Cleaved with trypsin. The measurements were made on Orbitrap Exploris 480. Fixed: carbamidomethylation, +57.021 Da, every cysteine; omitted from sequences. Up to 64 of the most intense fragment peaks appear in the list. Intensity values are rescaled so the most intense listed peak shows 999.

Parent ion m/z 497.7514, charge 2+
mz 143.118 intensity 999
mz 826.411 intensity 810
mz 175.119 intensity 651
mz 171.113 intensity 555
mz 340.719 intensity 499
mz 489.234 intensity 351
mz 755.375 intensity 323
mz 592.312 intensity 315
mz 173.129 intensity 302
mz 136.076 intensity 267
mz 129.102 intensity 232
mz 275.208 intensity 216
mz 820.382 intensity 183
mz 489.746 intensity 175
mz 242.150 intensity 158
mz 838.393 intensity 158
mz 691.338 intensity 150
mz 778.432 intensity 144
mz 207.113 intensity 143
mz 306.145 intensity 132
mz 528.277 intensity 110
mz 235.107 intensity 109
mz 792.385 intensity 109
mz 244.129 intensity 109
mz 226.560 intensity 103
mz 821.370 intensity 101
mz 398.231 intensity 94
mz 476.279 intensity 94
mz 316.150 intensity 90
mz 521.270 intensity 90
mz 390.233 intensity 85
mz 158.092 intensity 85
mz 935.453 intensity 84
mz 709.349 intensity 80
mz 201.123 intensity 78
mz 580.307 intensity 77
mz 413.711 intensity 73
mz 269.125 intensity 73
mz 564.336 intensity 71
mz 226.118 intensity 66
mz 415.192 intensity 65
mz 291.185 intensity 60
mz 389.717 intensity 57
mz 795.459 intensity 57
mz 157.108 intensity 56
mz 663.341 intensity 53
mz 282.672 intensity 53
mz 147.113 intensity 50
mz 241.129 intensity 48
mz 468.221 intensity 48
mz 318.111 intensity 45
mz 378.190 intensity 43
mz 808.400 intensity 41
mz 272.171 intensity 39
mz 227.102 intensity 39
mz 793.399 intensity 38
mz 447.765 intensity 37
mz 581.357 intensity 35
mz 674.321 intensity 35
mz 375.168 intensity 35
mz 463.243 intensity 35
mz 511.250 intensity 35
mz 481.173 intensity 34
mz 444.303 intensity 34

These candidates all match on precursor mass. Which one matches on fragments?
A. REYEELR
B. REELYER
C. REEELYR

(B)

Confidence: secure
Peak assignments:
| m/z | ion |
|---|---|
| 175.119 | y1 +R |
| 580.307 | y4 +LYE |
| 709.349 | y5 +E |
| 838.393 | y6 +E |
| 415.192 | b3 +REE |
| 528.277 | b4 +L |
| 691.338 | b5 +Y |
| 820.382 | b6 +E |
| 157.108 | y1-H2O |
| 158.092 | y1-NH3 |
| 821.370 | y6-NH3 |
| 269.125 | b2-NH3 |
| 511.250 | b4-NH3 |
| 663.341 | a5 |
| 792.385 | a6 |
| 489.234 | p-NH3++ |
| 136.076 | immonium Y |